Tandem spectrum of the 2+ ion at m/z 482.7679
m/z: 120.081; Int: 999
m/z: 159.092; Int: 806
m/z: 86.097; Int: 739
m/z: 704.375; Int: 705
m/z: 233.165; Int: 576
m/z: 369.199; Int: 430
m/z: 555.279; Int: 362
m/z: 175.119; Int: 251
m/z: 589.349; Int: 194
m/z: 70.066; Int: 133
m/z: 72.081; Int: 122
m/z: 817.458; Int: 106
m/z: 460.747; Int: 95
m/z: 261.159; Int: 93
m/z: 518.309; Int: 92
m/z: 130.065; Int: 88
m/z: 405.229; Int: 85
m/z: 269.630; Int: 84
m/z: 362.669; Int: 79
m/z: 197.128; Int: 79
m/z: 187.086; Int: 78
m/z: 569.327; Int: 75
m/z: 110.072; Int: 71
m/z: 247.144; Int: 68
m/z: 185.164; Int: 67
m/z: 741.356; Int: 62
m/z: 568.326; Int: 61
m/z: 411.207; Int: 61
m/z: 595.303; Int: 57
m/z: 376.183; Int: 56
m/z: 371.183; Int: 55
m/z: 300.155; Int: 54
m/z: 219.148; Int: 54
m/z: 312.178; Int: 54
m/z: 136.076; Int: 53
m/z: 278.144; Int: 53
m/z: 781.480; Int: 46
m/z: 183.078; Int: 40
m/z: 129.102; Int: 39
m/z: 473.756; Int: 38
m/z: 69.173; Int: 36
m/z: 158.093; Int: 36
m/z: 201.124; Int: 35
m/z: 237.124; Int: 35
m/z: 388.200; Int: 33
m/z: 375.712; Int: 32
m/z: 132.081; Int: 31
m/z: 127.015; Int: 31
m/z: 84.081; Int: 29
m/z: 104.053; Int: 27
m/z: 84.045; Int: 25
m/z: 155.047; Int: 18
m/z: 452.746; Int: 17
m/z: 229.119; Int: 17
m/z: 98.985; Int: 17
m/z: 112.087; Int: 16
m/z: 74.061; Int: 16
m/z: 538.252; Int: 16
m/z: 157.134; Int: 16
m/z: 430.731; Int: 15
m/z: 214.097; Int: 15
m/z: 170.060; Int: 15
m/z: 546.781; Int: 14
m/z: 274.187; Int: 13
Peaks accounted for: y1 175.12 | y2 274.19 | y3 405.23 | y4 518.31 | y5 589.35 | y6 704.38 | y7 817.46 | b2 261.16 | b3 376.18 | y1-17 158.09 | y3-17 388.20 | a2 233.17 | internal LD-28 201.12 | internal LD 229.12 | internal LDA 300.16 | immonium V 72.08 | immonium L/I 86.10 | immonium M 104.05 | immonium R-17 112.09 | immonium F 120.08
Interpretation: FLDAIMVR (confidence 0.99)
Elemental formula: C44H73N11O11S | Precursor error: +0.1 ppm | Share of listed intensity explained: 54% | Bonds covered: 7 of 7 | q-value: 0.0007 | Protein: Ornithine carbamoyltransferase (argF, A0ABX6EK16)

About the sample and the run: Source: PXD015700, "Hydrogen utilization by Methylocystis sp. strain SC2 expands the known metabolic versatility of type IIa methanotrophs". Organism: Methylocystis hydrogenophila. Sample details: strain: SC2; material: cells. Enzyme used for proteolysis: trypsin. The measurements were made on Q Exactive.